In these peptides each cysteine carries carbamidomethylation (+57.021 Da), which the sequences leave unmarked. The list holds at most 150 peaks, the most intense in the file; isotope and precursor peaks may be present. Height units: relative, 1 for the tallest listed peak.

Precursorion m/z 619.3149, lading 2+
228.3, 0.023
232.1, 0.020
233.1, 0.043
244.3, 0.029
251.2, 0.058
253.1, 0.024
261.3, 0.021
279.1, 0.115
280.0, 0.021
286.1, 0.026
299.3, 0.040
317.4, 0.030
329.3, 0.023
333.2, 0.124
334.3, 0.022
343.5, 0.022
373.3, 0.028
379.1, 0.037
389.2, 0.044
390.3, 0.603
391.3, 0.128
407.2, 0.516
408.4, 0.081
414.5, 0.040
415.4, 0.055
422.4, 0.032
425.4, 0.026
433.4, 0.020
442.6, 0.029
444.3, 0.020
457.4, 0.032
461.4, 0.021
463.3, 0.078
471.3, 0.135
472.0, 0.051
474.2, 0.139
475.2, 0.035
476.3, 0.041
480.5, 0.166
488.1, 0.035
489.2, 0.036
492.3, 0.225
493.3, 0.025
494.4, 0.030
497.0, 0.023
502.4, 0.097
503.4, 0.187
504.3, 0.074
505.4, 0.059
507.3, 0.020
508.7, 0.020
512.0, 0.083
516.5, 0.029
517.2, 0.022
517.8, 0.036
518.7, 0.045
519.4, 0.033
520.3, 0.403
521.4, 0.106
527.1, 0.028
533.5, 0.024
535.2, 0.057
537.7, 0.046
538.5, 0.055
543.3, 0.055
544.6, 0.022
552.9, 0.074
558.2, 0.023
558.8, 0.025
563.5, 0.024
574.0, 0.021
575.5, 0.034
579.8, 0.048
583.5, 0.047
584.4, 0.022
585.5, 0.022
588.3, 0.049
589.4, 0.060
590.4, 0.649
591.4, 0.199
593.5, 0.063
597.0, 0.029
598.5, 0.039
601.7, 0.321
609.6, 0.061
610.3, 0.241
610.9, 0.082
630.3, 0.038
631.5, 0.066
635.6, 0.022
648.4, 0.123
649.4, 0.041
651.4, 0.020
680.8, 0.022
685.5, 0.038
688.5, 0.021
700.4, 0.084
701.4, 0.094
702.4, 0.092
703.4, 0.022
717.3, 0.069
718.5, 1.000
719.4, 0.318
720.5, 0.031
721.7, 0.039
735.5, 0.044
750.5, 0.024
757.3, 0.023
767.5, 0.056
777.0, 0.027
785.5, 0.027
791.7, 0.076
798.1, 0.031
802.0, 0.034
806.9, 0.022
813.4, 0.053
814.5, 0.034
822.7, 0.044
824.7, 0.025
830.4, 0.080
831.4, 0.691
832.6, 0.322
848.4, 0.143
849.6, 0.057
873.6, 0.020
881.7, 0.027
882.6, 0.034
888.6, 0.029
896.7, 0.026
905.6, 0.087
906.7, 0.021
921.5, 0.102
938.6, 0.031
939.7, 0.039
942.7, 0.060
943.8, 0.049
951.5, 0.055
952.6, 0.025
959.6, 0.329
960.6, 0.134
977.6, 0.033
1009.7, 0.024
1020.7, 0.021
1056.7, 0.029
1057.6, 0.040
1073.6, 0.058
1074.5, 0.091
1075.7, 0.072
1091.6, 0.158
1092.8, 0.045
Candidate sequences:
#1 YDQIQSLGWK (firm)
Formula: C57H84N14O17
Theoretical neutral mass: 1236.6139 Da
Precursor mass error: +1.1 ppm
Share of listed intensity explained: 64%
Bonds covered: 8 of 9
Protein's organism: Myxococcus xanthus
Residues the ladder does not order: Y1-D2
Explained peaks: 718.5: y6, 831.4: y7, 590.4: y5, 390.3: y3, 407.2: b3, 520.3: b4, 959.6: y8, 832.6: y7 isotope, 719.4: y6 isotope, 610.3: p-H2O++, 492.3: a4, 591.4: y5 isotope, 503.4: y4, 480.5: y8++, 1091.6: b9, 848.4: b7, 471.3: y8-H2O++, 960.6: y8 isotope, 391.3: y3 isotope, 333.2: y2, 648.4: b5, 279.1: b2, 521.4: b4 isotope, 502.4: b4-H2O, 701.4: y6-NH3, 1074.5: y9 or b9-NH3, 905.6: b8, 700.4: y6-H2O, 408.4: b3 isotope, 830.4: b7-H2O, 504.3: y4 isotope, 1073.6: b9-H2O, 849.6: b7 isotope, 1092.8: b9 isotope, 389.2: b3-H2O, 735.5: b6, 649.4: b5 isotope, 1057.6: y9-NH3, 630.3: b5-H2O, 906.7: b8 isotope

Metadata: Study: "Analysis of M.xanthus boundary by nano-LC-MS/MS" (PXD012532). Sample: Myxococcus xanthus DK 1622. The digesting enzyme was trypsin. Recorded with CID fragmentation (instrument: LTQ Orbitrap Velos). Fragment m/z values are accurate only to about 0.5.